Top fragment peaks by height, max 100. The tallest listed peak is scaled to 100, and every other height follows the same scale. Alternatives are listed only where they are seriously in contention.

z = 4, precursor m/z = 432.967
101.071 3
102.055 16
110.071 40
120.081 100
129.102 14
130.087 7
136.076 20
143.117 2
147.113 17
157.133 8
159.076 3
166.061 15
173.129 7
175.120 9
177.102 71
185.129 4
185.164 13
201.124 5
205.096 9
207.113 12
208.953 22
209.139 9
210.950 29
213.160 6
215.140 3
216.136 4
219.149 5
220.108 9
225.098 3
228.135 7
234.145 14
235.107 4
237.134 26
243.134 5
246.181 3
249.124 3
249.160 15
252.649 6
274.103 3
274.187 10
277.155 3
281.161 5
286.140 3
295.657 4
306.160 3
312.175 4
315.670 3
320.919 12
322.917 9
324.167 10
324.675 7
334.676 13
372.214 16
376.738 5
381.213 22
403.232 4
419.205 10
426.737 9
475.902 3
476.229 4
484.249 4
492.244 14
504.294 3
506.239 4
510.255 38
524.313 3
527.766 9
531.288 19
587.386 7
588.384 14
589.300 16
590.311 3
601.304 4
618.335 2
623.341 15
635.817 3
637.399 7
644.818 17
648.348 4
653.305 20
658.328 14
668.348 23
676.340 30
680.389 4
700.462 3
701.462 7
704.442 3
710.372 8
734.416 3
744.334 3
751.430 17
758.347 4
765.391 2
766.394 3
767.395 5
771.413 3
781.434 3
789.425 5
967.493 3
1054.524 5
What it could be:
#1 GFVHSFSDALHQEVR, probability 99%
Elemental formula: C77H113N23O23
Bond coverage: 13 of 14
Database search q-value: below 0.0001
Explained peaks: Imm-Q (101.071); Imm-E (102.055); Imm-H (110.071); Imm-F (120.081); y(1) (175.120); a(2) (177.102); b(2) (205.096); int(SDA) (274.103); y(2) (274.187); int(VHS) (324.167); y(5)²⁺ (334.676); y(3) (403.232); y(7)²⁺ (426.737); y(12)³⁺ (475.902); y(8)²⁺ (484.249); b(5)-H2O (510.255); y(9)²⁺ (527.766); y(4) (531.288); y(10)²⁺ (601.304); y(11)-H2O²⁺ (635.817); y(11)²⁺ (644.818); y(5) (668.348); b(7)-H2O (744.334); y(6) (781.434); y(8) (967.493); y(9) (1054.524)
Looks chimeric with: FRDLGSLEFSK (3+, m/z 433.56): y(1) (147.113); y(2) (234.145); y(3) (381.213); b(3) (419.205); y(5) (623.341); b(6) (676.340); y(6) (710.372); y(7) (767.395); b(7) (789.425)

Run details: enzyme=trypsin. Spectra from Orbitrap Exploris 480, fragmentation method HCD.